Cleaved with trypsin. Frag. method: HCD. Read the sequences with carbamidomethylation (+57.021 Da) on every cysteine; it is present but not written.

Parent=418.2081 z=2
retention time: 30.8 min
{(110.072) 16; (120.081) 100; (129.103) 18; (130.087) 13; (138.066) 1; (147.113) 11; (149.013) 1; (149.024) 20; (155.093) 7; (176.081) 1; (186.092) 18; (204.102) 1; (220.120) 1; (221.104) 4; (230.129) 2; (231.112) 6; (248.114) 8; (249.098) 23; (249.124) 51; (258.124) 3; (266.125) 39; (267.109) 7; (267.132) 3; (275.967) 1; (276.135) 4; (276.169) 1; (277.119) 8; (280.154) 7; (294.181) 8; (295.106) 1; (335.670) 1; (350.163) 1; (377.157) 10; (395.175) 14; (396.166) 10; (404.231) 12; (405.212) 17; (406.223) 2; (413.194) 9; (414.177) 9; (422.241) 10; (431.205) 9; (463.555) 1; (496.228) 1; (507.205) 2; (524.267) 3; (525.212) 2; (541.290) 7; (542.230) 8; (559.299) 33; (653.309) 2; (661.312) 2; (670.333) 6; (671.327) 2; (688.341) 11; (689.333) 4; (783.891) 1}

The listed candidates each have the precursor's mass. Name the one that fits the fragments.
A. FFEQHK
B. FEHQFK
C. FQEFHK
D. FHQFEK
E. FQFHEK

B. Tally of matched b and y ions: 2 for A, 9 for B, 3 for C, 3 for D and 3 for E.

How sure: 98%
Fragment matches: imm F (120.081) | a(2)+ (249.124) | internal HQ (266.125) | y(4)+ (559.299) | internal EH-H2O (249.098) | y(1)-H2O+ (129.103) | y(3)-NH3+ (405.212) | imm H (110.072) | y(1)-NH3+ (130.087) | y(3)-H2O+ (404.231) | y(1)+ (147.113) | y(5)+ (688.341) | y(3)+ (422.241) | b(3)-H2O+ (396.166) | internal HQF (413.194) | b(3)+ (414.177) | b(4)+ (542.230) | y(2)+ (294.181) | b(2)+ (277.119) | y(4)++ (280.154) | y(4)-H2O+ (541.290) | internal EH (267.109) | y(5)-H2O+ (670.333) | internal QF (276.135) | b(4)-NH3+ (525.212) | y(5)-H2O++ (335.670) | y(2)-H2O+ (276.169)